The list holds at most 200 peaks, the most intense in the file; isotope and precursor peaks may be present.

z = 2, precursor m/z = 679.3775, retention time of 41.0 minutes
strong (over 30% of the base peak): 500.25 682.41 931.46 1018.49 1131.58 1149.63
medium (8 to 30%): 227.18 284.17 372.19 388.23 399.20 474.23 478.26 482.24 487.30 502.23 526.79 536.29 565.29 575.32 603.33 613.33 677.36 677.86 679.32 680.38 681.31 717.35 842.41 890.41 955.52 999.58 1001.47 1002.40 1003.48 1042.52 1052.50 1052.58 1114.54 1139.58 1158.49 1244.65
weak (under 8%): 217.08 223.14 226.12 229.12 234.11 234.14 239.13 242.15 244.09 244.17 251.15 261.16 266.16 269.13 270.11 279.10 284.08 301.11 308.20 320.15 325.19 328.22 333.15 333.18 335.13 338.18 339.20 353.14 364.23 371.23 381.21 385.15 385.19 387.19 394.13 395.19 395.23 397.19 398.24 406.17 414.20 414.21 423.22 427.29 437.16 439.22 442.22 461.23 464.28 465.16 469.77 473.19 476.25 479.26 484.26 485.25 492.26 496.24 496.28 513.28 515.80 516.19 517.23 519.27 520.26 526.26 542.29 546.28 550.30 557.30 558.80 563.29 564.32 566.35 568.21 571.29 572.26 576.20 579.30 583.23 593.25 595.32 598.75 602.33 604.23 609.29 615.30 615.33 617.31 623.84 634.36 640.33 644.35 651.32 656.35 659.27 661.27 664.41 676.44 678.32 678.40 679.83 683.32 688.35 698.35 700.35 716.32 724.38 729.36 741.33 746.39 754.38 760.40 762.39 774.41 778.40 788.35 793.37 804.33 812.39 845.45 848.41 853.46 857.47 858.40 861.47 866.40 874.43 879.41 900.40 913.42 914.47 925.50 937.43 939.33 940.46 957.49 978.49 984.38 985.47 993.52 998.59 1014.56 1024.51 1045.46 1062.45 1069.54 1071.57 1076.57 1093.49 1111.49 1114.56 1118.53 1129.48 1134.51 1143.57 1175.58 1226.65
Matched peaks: 227.18 = b2+, 266.16 = y2-H2O+, 284.17 = y2+, 371.23 = int(LLSG), 372.19 = y6-NH3++, 399.20 = y3+, 427.29 = b4+, 482.24 = y4-H2O+, 500.25 = y4+, 595.32 = y5-H2O+, 613.33 = y5+, 760.40 = y6+, 874.43 = y7+, 931.46 = y8+, 1001.47 = y9-NH3+, 1018.49 = y9+, 1114.54 = y10-NH3+, 1131.58 = y10+, 1226.65 = y11-H2O+, 1244.65 = y11+
Possible sequences:
* ILLSGNFITDHK (prob. 99%)
Modified residues: none
Molecular formula: C62H100N16O18
Calculated monoisotopic mass: 1356.7402 Da
Error: +0.2 ppm
Intensity explained: 27%
Stretches of unproven order: H11-K12

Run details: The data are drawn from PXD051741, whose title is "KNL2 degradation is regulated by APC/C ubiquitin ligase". In terms of species, the sample is from Arabidopsis thaliana. Experimental condition: extract: IgG bead affinity purification, in-gel tryptic digest. The protease here was trypsin. Acquisition was done on maXis.